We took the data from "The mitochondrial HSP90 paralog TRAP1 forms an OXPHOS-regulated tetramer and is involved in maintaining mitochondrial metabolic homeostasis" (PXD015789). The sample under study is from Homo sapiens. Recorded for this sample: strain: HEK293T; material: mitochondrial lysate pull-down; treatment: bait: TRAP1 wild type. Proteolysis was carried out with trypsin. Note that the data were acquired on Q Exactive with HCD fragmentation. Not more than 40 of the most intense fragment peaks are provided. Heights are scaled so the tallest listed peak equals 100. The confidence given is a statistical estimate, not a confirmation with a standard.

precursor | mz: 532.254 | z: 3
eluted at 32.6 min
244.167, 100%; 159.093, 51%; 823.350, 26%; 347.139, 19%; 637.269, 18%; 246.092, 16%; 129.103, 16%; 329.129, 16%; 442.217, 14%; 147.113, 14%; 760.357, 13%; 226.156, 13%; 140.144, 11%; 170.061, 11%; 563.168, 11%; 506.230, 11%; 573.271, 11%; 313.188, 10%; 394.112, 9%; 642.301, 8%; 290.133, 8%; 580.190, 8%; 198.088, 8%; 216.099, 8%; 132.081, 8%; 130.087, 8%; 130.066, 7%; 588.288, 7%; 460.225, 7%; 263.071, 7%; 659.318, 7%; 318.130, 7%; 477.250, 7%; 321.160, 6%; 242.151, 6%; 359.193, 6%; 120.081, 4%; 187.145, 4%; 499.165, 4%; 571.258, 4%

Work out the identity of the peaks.
mz,ion
147.113,y1 +K
244.167,y2 +P
359.193,y3 +D
506.230,y4 +M[+15.9949]
637.269,y5 +M
823.350,y6 +W
246.092,b2 +MN
347.139,b3 +T
460.225,b4 +L
588.288,b5 +Q
659.318,b6 +A
129.103,y1-H2O
130.087,y1-NH3
226.156,y2-H2O
573.271,y5-CH4SO
329.129,b3-H2O
442.217,b4-H2O
571.258,b5-NH3
642.301,b6-NH3
198.088,NT-H2O internal
216.099,NT internal
242.151,LQ internal
263.071,M[+15.9949]D internal
290.133,WM-CO internal
313.188,LQA internal
318.130,WM internal
394.112,MM[+15.9949]D internal
580.190,WMM[+15.9949]D internal
159.093,imm W

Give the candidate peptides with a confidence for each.
MNTLQAIWMM[+15.9949]DPK
Match confidence: 95%
Next best: none

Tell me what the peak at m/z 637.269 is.
m/z 637.269: y5, the last 5 residues (MMDPK), charge 1+.

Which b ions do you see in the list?
b2, b3, b4, b5 and b6.

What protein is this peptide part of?
Heat shock protein 75 kDa, mitochondrial (TRAP1, Q12931), residues 292 to 304.